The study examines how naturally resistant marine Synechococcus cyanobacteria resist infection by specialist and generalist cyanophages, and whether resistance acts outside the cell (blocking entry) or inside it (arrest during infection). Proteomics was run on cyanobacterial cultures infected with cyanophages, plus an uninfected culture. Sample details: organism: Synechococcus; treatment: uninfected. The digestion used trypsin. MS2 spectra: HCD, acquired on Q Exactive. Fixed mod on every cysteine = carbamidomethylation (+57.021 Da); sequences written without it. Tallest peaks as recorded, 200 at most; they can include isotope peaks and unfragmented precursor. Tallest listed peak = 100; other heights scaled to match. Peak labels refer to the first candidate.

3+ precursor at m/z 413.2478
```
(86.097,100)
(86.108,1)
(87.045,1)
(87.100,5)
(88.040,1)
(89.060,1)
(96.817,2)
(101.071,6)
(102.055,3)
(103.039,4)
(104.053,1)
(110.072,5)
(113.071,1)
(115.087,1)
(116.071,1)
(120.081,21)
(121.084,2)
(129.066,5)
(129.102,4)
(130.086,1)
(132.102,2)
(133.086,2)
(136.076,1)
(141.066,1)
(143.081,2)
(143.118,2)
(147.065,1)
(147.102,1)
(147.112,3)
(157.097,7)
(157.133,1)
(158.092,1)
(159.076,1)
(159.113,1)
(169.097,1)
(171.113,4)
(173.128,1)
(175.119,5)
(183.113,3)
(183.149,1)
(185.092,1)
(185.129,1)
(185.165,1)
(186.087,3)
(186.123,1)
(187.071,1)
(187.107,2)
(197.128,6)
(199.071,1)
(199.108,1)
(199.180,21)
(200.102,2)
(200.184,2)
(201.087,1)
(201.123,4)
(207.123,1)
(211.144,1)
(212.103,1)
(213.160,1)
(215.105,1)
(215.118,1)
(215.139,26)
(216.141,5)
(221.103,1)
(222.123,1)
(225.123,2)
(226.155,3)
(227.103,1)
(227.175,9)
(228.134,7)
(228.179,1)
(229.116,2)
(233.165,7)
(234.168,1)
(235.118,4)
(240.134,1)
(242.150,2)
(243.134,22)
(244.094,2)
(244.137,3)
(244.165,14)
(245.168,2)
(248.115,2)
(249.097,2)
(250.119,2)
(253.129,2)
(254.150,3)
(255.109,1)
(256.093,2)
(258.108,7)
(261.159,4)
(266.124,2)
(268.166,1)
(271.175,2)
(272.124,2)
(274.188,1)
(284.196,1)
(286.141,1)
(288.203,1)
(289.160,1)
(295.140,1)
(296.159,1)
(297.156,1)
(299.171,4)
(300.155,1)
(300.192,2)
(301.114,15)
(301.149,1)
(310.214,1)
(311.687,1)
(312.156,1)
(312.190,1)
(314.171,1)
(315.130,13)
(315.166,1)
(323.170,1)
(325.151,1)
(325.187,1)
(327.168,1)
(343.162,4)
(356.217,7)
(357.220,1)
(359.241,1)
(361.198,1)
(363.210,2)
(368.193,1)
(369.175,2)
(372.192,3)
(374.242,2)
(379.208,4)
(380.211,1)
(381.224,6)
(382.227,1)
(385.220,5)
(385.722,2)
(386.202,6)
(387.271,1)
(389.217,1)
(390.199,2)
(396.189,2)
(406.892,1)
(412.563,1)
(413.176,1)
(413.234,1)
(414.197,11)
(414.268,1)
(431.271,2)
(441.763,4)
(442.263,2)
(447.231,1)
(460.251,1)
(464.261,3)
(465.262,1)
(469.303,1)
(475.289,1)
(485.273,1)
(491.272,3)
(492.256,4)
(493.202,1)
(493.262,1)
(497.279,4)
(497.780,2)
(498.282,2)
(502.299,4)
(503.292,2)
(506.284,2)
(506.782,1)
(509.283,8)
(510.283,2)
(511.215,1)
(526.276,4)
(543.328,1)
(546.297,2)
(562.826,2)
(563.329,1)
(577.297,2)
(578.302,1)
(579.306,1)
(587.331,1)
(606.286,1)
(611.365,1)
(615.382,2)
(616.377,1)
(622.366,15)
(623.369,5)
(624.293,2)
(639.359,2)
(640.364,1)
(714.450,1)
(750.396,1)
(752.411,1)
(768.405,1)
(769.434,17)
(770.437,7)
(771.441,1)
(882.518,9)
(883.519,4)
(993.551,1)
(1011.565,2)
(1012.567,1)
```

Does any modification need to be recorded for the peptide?
Nope.

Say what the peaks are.
y1 +K 147.112; y2 +P 244.165; y3 +H 381.224; y4 +Q 509.283; y5 +L 622.366; y5^2 311.687; y6 +F 769.434; y6^2 385.220; y7 +L 882.518; y7^2 441.763; y8 +E 1011.565; y8^2 506.284; y9^2 +L 562.826; b2 +IL 227.175; b3 +E 356.217; b4 +L 469.303; y1-H2O 129.102; y1-NH3 130.086; y2-H2O 226.155; y4-H2O 491.272; y4-NH3 492.256; y6-NH3 752.411; y8-H2O 993.551; y8-H2O^2 497.279; a2 199.180; internal HP-CO 207.123; internal LE-CO 215.139; internal LE-H2O 225.123; internal LF-CO 233.165; internal HP 235.118; internal LQ 242.150; internal LE 243.134; internal LF 261.159; internal QH 266.124; internal ELF-H2O 372.192; internal LFL 374.242; internal LQH 379.208; internal FLQ 389.217; internal ELF 390.199; internal LFLQ 502.299; internal FLQH 526.276; imm(L/I) 86.097; imm(Q) 101.071; imm(E) 102.055; imm(H) 110.072; imm(F) 120.081; imm(L/I)+i 87.100; imm(F)+i 121.084; a2+i 200.184; internal LE-CO+i 216.141; b2+i 228.179; internal LF-CO+i 234.168; internal LE+i 244.137; y2+i 245.168; y5^2+i 312.190; b3+i 357.220; internal LQH+i 380.211; y3+i 382.227; y6^2+i 385.722; y7^2+i 442.263; y4-NH3+i 493.262; y8-H2O^2+i 497.780; y8-H2O^2+2i 498.282; y8^2+i 506.782; y4+i 510.283; y9^2+i 563.329; y5+i 623.369; y6+i 770.437; y6+2i 771.441; y7+i 883.519; y8+i 1012.567

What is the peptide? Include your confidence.
- ILELFLQHPK 99%

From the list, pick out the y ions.
y1, y2, y3, y4, y5, y6, y7, y8 and y9.

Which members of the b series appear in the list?
b2, b3 and b4.

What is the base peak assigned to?
The ion observed at m/z 86.097 is imm(L/I). It represents the immonium ion of leucine or isoleucine.